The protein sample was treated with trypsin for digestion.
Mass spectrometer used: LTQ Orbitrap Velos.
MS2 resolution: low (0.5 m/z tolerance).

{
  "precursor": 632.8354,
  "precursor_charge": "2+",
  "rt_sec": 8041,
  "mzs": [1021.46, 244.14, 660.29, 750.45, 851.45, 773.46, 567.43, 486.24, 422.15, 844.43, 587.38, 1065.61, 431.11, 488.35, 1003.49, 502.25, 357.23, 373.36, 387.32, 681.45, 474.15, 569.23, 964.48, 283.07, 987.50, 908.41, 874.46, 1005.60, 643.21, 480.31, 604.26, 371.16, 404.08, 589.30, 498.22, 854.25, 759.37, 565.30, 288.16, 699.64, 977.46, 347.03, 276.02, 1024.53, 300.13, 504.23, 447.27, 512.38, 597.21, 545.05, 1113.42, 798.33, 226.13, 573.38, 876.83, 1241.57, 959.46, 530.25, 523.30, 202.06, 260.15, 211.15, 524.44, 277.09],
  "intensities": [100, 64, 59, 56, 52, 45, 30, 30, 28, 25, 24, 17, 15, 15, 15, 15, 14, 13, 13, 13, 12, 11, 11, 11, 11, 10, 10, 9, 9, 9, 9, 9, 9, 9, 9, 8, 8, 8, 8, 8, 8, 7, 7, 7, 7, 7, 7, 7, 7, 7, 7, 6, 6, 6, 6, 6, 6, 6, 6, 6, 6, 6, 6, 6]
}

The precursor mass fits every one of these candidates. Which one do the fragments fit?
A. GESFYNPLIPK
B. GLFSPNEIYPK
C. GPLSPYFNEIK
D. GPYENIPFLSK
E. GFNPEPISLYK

It's A: GESFYNPLIPK. Matched b and y ions per candidate: 8 for A, 6 for B, 4 for C, 4 for D and 3 for E.

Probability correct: 99%
Annotated peaks: 244.14 = y2+ | 357.23 = y3+ | 567.43 = y5+ | 681.45 = y6+ | 844.43 = y7+ | 604.26 = y10++ | 908.41 = b8+ | 1021.46 = b9+ | 226.13 = y2-H2O+ | 404.08 = b4-NH3+ | 1003.49 = b9-H2O+